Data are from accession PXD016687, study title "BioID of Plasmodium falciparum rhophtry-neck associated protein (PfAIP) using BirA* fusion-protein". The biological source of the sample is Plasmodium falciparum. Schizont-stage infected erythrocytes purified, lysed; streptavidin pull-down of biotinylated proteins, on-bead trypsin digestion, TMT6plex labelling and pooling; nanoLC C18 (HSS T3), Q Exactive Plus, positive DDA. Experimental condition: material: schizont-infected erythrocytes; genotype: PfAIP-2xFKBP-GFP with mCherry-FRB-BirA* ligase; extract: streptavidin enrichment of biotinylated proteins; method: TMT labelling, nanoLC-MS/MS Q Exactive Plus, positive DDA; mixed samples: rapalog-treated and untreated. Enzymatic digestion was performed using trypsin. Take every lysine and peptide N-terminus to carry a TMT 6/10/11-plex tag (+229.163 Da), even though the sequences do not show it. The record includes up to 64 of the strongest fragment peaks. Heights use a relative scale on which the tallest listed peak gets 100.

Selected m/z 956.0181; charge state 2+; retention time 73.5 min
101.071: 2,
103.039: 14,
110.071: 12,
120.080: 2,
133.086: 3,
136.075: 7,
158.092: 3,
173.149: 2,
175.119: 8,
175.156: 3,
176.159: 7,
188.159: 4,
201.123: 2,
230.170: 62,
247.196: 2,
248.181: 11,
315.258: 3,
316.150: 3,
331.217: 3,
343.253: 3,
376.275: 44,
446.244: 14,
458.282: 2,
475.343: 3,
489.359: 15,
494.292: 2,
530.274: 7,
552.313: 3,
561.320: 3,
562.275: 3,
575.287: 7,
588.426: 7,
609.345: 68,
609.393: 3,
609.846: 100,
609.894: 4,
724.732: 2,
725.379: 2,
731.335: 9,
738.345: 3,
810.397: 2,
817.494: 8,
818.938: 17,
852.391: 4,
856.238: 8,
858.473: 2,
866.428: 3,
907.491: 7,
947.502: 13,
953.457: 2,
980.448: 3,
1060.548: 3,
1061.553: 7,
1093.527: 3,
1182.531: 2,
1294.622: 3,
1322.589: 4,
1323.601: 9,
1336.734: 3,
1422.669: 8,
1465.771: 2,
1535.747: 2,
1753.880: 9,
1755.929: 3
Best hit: TDEYNQIN[Deamidated]DVIK (50%); else TDEYNQ[Deamidated]INDVIK (15%); else TDEYNQINDVIK picked at isotope +1 (10%); else something unlisted (25%)
Precursor neutral mass: 1910.022 Da
What each peak is under the best match:
intact tag	230.170
y1	376.275
y2	489.359
b2	446.244
p-NH3^2+	947.502
b9	1323.601
b10	1422.669
immonium Y	136.075
y3	588.426
b3	575.287
b5	852.391
b6	980.448
b1	331.217
b4	738.345
y9	1336.734
b7	1093.527
b11	1535.747
immonium Q	101.071
y10	1465.771